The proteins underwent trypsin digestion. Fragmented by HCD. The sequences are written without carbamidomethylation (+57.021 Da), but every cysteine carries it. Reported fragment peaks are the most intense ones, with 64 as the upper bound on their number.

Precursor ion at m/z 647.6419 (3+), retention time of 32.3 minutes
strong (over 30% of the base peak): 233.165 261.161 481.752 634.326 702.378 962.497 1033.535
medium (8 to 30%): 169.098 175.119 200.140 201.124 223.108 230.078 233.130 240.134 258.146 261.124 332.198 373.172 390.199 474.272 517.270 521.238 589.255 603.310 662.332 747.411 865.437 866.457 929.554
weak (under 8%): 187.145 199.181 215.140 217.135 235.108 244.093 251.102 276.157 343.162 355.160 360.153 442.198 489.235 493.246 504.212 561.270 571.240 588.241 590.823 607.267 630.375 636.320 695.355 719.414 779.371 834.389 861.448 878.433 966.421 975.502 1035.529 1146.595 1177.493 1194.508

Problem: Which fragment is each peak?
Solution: b2-H2O 240.134, b2 258.146, y4 2+ 261.124, y2 276.157, b3-H2O 355.160, b3 373.172, y3 390.199, y4-NH3 504.212, y4 521.238, PFDNN internal 588.241, b5-H2O 589.255, b5 607.267, y5 634.326, y6 747.411, y7 861.448, b8 966.421, y8 975.502, b10-NH3 1177.493, b10 1194.508

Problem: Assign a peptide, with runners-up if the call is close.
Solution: EKDFSPFDNNILMNEK
Match confidence: 99%

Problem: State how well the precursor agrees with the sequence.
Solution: The calculated value is m/z 647.6401, and the resulting error is +2.7 ppm.